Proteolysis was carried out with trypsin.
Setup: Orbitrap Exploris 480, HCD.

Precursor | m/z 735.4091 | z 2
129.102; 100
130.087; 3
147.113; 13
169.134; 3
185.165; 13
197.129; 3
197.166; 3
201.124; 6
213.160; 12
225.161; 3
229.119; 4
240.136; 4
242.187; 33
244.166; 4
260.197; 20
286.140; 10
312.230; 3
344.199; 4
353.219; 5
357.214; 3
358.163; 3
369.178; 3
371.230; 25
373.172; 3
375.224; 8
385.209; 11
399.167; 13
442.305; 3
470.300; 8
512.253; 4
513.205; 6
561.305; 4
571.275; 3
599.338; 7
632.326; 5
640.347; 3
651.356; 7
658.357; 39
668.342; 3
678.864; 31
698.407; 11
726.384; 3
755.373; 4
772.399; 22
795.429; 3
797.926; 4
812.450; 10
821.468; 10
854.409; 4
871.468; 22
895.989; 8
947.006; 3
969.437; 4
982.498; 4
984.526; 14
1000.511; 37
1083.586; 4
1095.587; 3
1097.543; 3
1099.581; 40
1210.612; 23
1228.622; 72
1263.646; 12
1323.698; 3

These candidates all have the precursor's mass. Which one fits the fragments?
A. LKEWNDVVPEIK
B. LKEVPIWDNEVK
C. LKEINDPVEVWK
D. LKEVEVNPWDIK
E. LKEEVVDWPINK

D = LKEVEVNPWDIK. Matched fragment ions of the b and y series: 10 for A, 11 for B, 8 for C, 20 for D and 11 for E.

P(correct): 99%
Assigned peaks: {"129.10": "y1-H2O", "130.09": "y1-NH3", "147.11": "y1", "201.12": "int. EV-CO", "225.16": "b2-NH3", "229.12": "int. EV", "242.19": "b2", "260.20": "y2", "353.22": "b3-H2O", "357.21": "y3-H2O", "358.16": "int. EVE", "371.23": "b3", "375.22": "y3", "399.17": "int. PWD", "442.31": "a4", "470.30": "b4", "512.25": "int. PWDI", "561.31": "y4", "599.34": "b5", "640.35": "y5-H2O", "658.36": "y5", "678.86": "y11 2+", "698.41": "b6", "755.37": "y6-NH3", "772.40": "y6", "795.43": "b7-NH3", "812.45": "b7", "871.47": "y7", "982.50": "y8-H2O", "1000.51": "y8", "1095.59": "b9", "1099.58": "y9", "1210.61": "b10", "1228.62": "y10", "1323.70": "b11"}